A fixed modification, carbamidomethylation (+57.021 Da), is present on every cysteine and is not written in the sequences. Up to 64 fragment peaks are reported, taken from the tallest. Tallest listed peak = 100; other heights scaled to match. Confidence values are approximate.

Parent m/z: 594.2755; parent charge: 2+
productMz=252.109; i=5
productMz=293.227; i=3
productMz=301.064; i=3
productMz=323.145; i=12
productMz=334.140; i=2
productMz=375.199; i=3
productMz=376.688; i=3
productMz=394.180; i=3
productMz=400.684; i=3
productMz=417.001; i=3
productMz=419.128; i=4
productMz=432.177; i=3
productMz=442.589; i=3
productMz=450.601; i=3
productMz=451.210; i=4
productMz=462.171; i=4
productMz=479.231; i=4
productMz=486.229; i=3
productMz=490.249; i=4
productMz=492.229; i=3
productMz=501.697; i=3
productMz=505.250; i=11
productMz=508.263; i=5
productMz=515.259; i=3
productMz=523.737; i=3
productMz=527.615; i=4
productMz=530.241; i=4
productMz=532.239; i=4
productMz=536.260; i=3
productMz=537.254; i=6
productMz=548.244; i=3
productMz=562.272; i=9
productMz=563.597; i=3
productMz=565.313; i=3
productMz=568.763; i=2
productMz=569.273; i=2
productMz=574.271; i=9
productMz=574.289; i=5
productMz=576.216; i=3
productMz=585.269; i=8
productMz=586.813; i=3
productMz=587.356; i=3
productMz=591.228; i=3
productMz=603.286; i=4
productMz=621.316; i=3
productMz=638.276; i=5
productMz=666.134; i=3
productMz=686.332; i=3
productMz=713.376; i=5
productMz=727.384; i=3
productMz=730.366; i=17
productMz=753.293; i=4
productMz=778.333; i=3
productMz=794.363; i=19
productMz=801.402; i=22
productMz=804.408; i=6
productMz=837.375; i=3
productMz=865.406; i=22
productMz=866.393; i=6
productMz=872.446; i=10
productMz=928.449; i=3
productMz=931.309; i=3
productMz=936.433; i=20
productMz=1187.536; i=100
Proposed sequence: GGHAAGVAM[Oxidation]MNR - 0.50; GGHAAGVAMM[Oxidation]NR - 0.50
The doubt is over which residue is modified.
Precursor neutral mass: 1186.536 Da
Annotation for the leading candidate: [(252.109, "b3"), (323.145, "b4"), (394.180, "b5"), (451.210, "b6"), (505.250, "y10-CH4SO^2"), (537.254, "y10^2"), (562.272, "precursor-CH4SO^2"), (585.269, "precursor-H2O^2"), (621.316, "b8"), (638.276, "y5"), (730.366, "y7-CH4SO"), (794.363, "y7"), (801.402, "y8-CH4SO"), (865.406, "y8"), (872.446, "y9-CH4SO"), (936.433, "y9"), (1187.536, "precursor")]

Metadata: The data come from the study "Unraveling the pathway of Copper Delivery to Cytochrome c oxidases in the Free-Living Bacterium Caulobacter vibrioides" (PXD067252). The sample under study is from Caulobacter vibrioides NA1000. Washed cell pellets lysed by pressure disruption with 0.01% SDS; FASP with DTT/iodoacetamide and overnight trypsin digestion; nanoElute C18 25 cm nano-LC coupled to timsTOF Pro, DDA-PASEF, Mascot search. Sample conditions: strain: NA1000; material: whole cells. Digestion of the proteins employed trypsin. MS instrument: timsTOF Pro.